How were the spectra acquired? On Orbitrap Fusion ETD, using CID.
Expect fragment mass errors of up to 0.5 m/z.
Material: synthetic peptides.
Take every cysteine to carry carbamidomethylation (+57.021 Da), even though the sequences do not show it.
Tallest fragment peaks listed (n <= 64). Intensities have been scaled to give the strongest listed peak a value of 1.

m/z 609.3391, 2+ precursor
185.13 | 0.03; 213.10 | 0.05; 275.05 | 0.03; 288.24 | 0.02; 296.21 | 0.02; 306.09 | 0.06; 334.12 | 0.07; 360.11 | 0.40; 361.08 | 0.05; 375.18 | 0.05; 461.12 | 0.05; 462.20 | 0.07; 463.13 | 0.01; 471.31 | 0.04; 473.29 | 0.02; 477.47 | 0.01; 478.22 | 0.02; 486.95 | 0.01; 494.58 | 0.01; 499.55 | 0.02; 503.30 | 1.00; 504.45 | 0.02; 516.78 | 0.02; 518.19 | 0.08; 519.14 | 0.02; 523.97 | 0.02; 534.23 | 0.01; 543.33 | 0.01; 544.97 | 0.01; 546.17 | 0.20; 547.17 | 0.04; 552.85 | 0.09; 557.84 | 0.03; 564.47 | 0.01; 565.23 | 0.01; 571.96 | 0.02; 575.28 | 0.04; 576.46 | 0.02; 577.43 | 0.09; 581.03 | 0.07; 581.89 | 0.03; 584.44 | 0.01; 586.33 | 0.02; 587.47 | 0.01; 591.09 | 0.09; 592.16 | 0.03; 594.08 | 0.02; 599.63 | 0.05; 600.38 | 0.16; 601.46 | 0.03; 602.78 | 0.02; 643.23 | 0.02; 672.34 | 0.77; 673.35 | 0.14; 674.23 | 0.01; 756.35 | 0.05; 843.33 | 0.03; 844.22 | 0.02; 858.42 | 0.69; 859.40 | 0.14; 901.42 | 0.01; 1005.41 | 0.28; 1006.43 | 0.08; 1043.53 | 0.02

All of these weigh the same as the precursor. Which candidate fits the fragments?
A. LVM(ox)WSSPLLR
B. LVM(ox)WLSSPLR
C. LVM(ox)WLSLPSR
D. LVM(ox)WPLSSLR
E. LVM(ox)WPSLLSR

(D)
The counts of b and y ions that match are 10 for A, 10 for B, 10 for C, 16 for D and 14 for E.

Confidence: firm, 99%
Ions assigned: y3 +SLR 375.18, y4 +S 462.20, y5 +L 575.28, y6 +P 672.34, y7 +W 858.42, y8 +M(ox) 1005.41, y8^2 503.30, y9^2 +V 552.85, b2 +LV 213.10, b3 +M(ox) 360.11, b4 +W 546.17, b5 +P 643.23, b6 +L 756.35, b7 +S 843.33, b9 +SL 1043.53, a2 185.13, a4 518.19, p-H2O^2 600.38, b3 isotope 361.08, y4 isotope 463.13, b4 isotope 547.17, y6 isotope 673.35, b7 isotope 844.22, y7 isotope 859.40, y8 isotope 1006.43